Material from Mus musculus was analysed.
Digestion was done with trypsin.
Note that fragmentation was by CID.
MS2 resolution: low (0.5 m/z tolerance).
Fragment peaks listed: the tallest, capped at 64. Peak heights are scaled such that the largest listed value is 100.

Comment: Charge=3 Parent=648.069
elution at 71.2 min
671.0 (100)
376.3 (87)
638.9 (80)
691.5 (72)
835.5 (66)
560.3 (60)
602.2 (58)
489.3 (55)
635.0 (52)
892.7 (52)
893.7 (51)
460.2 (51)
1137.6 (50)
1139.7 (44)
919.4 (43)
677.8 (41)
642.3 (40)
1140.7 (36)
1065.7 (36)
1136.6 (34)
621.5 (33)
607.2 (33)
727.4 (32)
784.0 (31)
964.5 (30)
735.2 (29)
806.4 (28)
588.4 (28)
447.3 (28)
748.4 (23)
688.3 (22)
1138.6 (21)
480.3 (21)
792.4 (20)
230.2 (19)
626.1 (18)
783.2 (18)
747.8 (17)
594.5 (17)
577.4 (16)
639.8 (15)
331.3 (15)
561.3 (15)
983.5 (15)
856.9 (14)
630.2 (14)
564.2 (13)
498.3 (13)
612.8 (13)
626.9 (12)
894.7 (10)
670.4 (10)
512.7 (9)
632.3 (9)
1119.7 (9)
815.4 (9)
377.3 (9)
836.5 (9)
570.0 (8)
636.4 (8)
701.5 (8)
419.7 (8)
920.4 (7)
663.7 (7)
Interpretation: (+229.16)-EQDK(+229.16)PANLVLK(+229.16)
ID confidence: firm, 99%
Lower-ranked matches: none found
Bonds covered: 8 of 10
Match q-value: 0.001
From protein: Peptidyl-prolyl cis-trans isomerase-like 4 (Ppil4, Q9CXG3)
Stretches of unproven order: Q2-D3, P5-A6
Ions assigned:
671.0 (100) <y8^2>
376.3 (87) <y1>
638.9 (80) <?>
691.5 (72) <?>
835.5 (66) <?>
560.3 (60) <?>
602.2 (58) <b3>
489.3 (55) <y2>
635.0 (52) <?>
892.7 (52) <?>
893.7 (51) <?>
460.2 (51) <?>
1137.6 (50) <?>
1139.7 (44) <?>
919.4 (43) <?>
677.8 (41) <b8^2>
642.3 (40) <p-H2O^3>
1140.7 (36) <?>
1065.7 (36) <?>
1136.6 (34) <?>
621.5 (33) <b7^2>
607.2 (33) <?>
727.4 (32) <b9^2>
784.0 (31) <b10^2>
964.5 (30) <?>
735.2 (29) <?>
806.4 (28) <?>
588.4 (28) <y3>
447.3 (28) <?>
748.4 (23) <?>
688.3 (22) <?>
1138.6 (21) <?>
480.3 (21) <b4^2 or y9-H2O^3>
792.4 (20) <y10^2>
230.2 (19) <?>
626.1 (18) <?>
783.2 (18) <?>
747.8 (17) <?>
594.5 (17) <?>
577.4 (16) <?>
639.8 (15) <?>
331.3 (15) <a1>
561.3 (15) <?>
983.5 (15) <y7>
856.9 (14) <?>
630.2 (14) <?>
564.2 (13) <b6^2>
498.3 (13) <?>
612.8 (13) <?>
626.9 (12) <?>
894.7 (10) <?>
670.4 (10) <?>
512.7 (9) <?>
632.3 (9) <?>
1119.7 (9) <?>
815.4 (9) <y5>
377.3 (9) <y1 M+1>
836.5 (9) <?>
570.0 (8) <?>
636.4 (8) <?>
701.5 (8) <y4>
419.7 (8) <?>
920.4 (7) <?>
663.7 (7) <?>